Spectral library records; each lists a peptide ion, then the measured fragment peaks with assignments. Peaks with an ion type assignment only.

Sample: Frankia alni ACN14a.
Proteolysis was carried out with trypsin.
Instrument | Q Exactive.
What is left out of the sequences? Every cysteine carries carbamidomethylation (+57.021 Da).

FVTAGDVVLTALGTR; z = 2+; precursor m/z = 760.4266
120.081  936 "F immonium"
145.097  139 "internal TA-CO"
157.134  168 "internal AL-CO"
173.092  206 "internal TA"
175.119  412 "y1"
185.128  187 "internal AL"
201.123  190 "internal VT"
219.149  999 "a2"
247.144  558 "b2"
330.181  234 "b3-H2O"
333.189  148 "y3"
345.140  224 "internal TAGD"
348.192  241 "b3"
517.310  174 "y5"
618.357  343 "y6"
731.443  587 "y7"
830.512  701 "y8"
929.580  329 "y9"
1044.605  217 "y10"
1101.625  698 "y11"
1172.664  386 "y12"
1273.712  677 "y13"
Est. probability: 0.99

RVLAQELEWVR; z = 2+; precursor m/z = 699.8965
101.072  80 "Q immonium"
112.087  83 "R-NH3 immonium"
157.109  150 "y1-H2O"
157.133  105 "internal LA-CO"
158.093  98 "y1-NH3"
159.092  292 "W immonium"
175.119  817 "y1"
185.129  94 "internal LA"
460.267  237 "y3"
691.384  999 "p-NH3^2"
697.404  143 "b6"
702.390  106 "y5"
939.526  427 "b8"
1030.530  98 "y8"
1125.606  134 "b9"
1143.615  136 "y9"
1224.678  110 "b10"
1242.693  120 "y10"
Est. probability: 0.99

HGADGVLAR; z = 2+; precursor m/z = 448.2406
72.081  165 "V immonium"
86.097  117 "L/I immonium"
110.072  999 "H immonium"
158.093  65 "y1-NH3"
167.093  61 "a2"
175.119  239 "y1"
195.088  270 "b2"
248.114  47 "b3-H2O"
381.153  50 "b4"
439.238  97 "p-H2O^2"
515.331  167 "y5"
630.359  59 "y6"
701.395  83 "y7"
758.415  229 "y8"
Est. probability: 0.99

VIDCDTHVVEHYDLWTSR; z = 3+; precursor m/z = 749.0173
175.119  254 "y1"
185.165  999 "a2"
213.160  290 "b2"
363.200  115 "y3"
539.261  114 "y8^2"
549.278  150 "y4"
662.364  334 "y5"
771.376  172 "y12^2"
777.391  289 "y6"
821.909  175 "y13^2"
841.351  125 "b7"
940.448  357 "y7"
959.434  238 "y15^2"
1008.428  113 "y16-NH3^2"
1016.945  756 "y16^2"
1073.496  121 "y17^2"
1077.512  250 "y8"
1206.551  261 "y9"
1305.622  448 "y10"
1404.693  191 "y11"
Est. probability: 0.99